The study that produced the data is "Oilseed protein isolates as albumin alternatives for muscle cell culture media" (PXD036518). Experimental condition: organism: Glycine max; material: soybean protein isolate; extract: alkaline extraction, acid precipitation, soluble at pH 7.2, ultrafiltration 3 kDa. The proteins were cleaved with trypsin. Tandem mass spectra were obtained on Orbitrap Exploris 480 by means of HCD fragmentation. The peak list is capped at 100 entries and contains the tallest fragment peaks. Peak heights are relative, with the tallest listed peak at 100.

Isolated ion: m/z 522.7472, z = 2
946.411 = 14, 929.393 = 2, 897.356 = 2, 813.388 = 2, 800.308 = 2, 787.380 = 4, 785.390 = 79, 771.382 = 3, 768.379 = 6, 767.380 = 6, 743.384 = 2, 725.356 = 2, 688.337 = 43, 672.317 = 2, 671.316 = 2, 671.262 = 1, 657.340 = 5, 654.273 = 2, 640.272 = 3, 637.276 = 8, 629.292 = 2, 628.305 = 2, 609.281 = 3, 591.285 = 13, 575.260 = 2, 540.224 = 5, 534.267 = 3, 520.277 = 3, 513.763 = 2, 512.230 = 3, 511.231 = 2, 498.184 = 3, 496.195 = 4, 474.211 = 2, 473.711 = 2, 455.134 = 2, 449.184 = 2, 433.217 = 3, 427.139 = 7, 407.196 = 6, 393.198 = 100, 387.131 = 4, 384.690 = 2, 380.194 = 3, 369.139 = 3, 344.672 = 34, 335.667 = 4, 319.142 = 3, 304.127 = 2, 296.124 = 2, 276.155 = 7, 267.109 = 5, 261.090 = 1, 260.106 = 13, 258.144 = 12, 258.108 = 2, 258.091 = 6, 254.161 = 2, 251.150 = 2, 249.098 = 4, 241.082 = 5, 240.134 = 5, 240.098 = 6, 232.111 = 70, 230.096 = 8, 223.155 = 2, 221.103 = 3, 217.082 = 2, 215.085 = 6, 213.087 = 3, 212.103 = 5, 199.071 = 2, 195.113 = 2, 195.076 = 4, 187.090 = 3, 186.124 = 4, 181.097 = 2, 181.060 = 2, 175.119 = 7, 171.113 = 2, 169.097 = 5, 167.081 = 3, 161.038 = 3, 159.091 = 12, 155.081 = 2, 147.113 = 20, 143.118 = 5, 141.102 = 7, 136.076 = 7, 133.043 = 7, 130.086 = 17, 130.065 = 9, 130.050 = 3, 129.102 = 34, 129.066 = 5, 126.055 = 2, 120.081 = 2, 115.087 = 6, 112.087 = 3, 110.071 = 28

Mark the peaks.
- imm. R-17, 112.087
- a1, 133.043
- internal-PG, 155.081
- y1, 175.119
- internal-PP, 195.113
- a2, 232.111
- b2, 260.106
- y7-18^2+, 335.667
- y7^2+, 344.672
- y8^2+, 393.198
- y4, 433.217
- b5, 511.231
- y5, 534.267
- y6, 591.285
- y7-17, 671.316
- y7, 688.337
- y8-18, 767.380
- y8, 785.390

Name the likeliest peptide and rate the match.
  C[Carbamidomethyl]VPPGTSGNR | 99%